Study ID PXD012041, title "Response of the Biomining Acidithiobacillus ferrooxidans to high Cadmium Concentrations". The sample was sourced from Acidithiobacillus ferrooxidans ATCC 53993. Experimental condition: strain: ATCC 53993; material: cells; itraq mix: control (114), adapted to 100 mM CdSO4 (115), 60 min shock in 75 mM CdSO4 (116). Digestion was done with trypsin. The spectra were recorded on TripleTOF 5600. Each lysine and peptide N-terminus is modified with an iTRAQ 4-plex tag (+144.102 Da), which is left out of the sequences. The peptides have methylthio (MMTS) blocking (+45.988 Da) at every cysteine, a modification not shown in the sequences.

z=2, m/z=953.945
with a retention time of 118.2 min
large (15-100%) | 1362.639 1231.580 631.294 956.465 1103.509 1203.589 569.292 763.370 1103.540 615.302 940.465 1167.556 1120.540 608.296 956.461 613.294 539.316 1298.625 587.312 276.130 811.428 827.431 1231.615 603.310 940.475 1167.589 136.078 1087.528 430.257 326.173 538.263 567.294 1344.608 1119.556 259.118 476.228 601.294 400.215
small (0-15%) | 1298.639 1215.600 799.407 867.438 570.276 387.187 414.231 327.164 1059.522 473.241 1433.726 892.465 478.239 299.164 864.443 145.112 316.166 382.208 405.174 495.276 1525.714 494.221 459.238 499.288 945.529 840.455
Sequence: MTTHPVEFQM[Oxidation]YYSL [likely, 80%]; else M[Oxidation]TTHPVEFQMYYSL [unlikely, 20%]
These differ only in where the modification sits.
Marked peaks, taking the likeliest candidate: 136.078: Y immonium, 326.173: internal PVE, 405.174: internal EFQ, 473.241: internal PVEF, 478.239: b3, 601.294: internal PVEFQ, 608.296: b9(2+), 615.302: b4, 811.428: b6, 940.465: b7, 1087.528: b8, 1215.600: b9, 1298.625: b10-CH4SO, 1344.608: b10-H2O, 1362.639: b10, 1525.714: b11